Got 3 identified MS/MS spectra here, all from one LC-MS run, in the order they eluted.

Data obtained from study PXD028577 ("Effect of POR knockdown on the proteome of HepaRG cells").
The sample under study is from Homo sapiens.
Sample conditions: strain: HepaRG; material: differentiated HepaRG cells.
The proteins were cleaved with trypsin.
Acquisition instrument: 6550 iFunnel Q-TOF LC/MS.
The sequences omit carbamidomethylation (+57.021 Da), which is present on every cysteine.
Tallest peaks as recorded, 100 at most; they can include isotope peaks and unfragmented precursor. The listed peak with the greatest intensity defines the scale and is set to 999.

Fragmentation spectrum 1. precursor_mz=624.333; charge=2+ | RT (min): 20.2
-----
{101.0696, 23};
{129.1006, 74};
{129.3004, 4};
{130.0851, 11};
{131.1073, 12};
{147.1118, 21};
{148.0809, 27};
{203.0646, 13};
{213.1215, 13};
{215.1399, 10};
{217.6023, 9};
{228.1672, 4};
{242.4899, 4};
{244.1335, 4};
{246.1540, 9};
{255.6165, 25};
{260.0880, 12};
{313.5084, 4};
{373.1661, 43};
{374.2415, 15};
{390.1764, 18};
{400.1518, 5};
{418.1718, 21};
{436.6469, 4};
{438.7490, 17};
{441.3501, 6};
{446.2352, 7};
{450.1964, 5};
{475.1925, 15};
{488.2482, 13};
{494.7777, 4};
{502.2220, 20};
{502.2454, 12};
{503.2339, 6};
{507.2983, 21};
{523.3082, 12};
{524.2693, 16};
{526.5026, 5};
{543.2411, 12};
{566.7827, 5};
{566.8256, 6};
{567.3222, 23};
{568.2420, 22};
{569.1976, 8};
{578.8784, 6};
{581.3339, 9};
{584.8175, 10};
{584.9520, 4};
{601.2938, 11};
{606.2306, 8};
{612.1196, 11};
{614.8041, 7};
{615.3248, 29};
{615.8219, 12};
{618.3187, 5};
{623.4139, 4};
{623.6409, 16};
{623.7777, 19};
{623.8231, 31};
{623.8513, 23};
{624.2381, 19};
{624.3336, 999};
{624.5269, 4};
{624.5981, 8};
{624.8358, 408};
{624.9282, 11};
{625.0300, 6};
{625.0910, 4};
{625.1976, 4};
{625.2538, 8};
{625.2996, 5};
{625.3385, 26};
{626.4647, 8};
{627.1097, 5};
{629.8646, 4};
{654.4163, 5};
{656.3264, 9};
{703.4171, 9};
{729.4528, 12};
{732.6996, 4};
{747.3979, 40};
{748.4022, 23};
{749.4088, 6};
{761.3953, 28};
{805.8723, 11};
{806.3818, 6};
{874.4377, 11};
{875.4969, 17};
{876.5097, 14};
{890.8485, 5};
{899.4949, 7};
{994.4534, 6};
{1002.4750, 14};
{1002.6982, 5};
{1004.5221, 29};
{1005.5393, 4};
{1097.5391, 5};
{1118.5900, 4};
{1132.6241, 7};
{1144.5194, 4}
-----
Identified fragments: 147.1118 (y1); 374.2415 (y3); 747.3979 (y6); 875.4969 (y7); 523.3082 (y9++); 1132.6241 (y10); 566.8256 (y10++); 203.0646 (b2); 260.0880 (b3); 373.1661 (b4); 874.4377 (b8); 1002.4750 (b9); 129.1006 (y1-H2O); 130.0851 (y1-NH3); 615.3248 (precursor-H2O++); 624.3336 (precursor++); 601.2938 (int(PFEQV)); 101.0696 (imm Q); 615.8219 (precursor-H2O++ isotope); 624.8358 (precursor++ isotope); 748.4022 (y6 isotope); 749.4088 (y6 2nd isotope)
Interpretation: DSGLKPFEQVK
How sure: 99%
Cleavages seen: 8 of 10
Protein match: Long-chain-fatty-acid--CoA ligase 1 (ACSL1, P33121)

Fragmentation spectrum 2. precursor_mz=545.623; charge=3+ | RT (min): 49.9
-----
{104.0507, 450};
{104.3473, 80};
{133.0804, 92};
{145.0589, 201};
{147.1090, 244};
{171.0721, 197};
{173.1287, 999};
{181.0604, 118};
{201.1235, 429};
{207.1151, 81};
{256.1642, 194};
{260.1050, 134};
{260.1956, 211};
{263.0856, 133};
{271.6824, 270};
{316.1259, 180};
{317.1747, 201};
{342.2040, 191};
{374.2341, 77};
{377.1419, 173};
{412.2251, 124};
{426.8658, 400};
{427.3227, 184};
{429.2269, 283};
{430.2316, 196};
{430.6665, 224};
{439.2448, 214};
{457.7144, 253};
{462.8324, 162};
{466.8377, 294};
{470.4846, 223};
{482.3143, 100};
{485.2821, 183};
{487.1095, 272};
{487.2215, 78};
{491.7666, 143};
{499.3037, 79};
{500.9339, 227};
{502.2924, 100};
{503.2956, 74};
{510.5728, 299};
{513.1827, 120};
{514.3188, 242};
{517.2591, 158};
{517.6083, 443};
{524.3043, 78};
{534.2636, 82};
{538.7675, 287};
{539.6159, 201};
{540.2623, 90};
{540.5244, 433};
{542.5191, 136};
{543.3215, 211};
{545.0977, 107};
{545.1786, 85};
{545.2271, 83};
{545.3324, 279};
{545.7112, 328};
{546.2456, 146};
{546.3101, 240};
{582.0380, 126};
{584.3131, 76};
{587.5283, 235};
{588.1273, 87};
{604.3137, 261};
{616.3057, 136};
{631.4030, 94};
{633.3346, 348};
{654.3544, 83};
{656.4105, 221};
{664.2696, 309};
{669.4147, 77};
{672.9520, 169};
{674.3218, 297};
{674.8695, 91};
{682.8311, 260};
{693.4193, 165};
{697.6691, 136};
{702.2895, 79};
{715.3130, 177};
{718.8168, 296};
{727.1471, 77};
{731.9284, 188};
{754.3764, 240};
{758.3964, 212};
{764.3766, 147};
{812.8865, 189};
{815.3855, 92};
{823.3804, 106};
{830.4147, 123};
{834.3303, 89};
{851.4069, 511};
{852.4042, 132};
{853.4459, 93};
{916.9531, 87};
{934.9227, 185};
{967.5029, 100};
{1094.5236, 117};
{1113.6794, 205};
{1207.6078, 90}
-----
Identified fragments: 147.1090 (y1); 260.1956 (y2); 374.2341 (y3); 502.2924 (y4); 633.3346 (y5); 317.1747 (y5++); 764.3766 (y6); 851.4069 (y7); 201.1235 (b2); 429.2269 (b4); 616.3057 (y5-NH3); 538.7675 (y9-NH3++); 524.3043 (b5-H2O); 853.4459 (b8-H2O); 173.1287 (a2); 539.6159 (precursor-H2O+++); 104.0507 (imm M); 852.4042 (y7 isotope)
Interpretation: SLDILLESMMQNLK
How sure: 99%
Cleavages seen: 9 of 13
Protein match: Cytochrome P450 7B1 (CYP7B1, O75881)

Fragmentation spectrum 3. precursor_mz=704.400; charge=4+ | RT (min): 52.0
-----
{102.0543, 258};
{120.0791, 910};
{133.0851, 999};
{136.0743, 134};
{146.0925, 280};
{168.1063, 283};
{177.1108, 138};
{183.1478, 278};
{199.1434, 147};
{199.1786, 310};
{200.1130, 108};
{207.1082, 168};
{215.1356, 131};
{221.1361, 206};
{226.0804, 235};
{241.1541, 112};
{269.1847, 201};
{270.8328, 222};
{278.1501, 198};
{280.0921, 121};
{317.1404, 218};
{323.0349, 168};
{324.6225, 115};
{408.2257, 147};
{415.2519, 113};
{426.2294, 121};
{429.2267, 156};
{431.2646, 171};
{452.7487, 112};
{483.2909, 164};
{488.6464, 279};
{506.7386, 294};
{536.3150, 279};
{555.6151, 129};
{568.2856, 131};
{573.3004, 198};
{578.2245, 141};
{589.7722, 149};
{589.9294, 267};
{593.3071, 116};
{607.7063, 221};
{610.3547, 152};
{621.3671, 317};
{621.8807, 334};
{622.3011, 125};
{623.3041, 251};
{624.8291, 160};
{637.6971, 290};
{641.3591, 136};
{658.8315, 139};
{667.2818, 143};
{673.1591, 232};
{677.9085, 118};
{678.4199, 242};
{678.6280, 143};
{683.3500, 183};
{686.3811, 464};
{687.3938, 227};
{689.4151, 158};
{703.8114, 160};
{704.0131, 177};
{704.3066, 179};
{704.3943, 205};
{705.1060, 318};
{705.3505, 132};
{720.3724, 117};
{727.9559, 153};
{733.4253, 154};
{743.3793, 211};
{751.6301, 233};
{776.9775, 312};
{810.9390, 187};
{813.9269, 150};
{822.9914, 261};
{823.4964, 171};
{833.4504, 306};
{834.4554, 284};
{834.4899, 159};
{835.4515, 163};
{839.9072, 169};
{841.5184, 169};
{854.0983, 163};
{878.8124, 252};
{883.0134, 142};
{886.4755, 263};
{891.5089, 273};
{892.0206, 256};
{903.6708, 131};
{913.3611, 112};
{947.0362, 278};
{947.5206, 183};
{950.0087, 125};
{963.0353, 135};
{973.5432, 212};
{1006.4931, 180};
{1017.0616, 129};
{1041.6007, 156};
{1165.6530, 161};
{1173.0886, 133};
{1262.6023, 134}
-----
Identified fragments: 689.4151 (y6); 621.3671 (y11++); 677.9085 (y12++); 776.9775 (y14++); 834.4899 (y15++); 891.5089 (y16++); 637.6971 (y17+++); 426.2294 (b4); 573.3004 (b5); 686.3811 (b6); 833.4504 (b7); 1262.6023 (b11); 883.0134 (y16-NH3++); 947.0362 (y17-H2O++); 408.2257 (b4-H2O); 886.4755 (b8-H2O); 947.5206 (b17-H2O++); 704.3943 (precursor++++); 415.2519 (int(SLLT)); 102.0543 (imm E); 120.0791 (imm F); 834.4554 (b7 isotope); 835.4515 (b7 2nd isotope)
Interpretation: NPTLFIFAENDVVIPLKDVSLLTQK
How sure: 90%
Cleavages seen: 11 of 24
Protein match: Carboxymethylenebutenolidase homolog (CMBL, Q96DG6)